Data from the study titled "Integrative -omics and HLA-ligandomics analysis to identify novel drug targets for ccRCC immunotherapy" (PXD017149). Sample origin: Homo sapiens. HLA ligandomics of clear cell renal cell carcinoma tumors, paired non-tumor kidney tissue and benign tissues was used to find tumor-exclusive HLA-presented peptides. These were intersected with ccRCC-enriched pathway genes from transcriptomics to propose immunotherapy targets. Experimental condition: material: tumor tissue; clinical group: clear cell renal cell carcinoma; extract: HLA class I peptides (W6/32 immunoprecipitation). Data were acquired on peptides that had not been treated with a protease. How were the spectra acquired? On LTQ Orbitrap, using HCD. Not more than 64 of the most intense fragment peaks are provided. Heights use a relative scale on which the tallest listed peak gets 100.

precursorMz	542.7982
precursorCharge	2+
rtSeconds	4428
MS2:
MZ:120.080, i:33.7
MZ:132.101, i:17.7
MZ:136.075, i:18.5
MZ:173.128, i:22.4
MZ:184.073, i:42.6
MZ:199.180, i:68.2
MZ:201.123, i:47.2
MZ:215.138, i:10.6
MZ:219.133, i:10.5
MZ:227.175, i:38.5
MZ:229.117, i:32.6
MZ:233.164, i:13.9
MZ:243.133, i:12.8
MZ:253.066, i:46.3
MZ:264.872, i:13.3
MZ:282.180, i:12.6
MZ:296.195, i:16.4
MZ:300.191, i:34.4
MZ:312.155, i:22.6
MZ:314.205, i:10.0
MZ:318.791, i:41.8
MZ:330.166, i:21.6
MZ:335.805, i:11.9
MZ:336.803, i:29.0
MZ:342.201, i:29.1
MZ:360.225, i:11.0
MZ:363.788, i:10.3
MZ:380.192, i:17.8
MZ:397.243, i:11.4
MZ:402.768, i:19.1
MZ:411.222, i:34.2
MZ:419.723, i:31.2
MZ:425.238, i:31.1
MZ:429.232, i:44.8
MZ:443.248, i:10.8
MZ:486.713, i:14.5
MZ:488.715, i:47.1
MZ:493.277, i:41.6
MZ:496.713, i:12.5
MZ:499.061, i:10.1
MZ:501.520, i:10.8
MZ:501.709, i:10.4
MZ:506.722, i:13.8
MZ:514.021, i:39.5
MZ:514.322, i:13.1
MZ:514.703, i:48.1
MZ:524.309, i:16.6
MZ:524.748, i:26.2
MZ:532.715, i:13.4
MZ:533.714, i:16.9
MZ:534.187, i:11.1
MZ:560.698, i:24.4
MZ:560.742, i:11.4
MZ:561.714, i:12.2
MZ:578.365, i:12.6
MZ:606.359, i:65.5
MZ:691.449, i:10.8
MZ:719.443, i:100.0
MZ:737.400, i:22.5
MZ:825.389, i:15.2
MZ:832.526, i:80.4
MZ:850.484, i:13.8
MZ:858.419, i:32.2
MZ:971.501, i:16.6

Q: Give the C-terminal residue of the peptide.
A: Cysteine (C)

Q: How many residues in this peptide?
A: A total of 9 residues.

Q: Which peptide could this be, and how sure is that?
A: ILLEHIIMC 0.99

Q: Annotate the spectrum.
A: 253.066: y2, 858.419: y7, 971.501: y8, 227.175: b2, 606.359: b5, 719.443: b6, 360.225: b6(2+), 832.526: b7, 199.180: a2, 578.365: a5, 691.449: a6, 380.192: internal-LEH, 493.277: internal-LLEH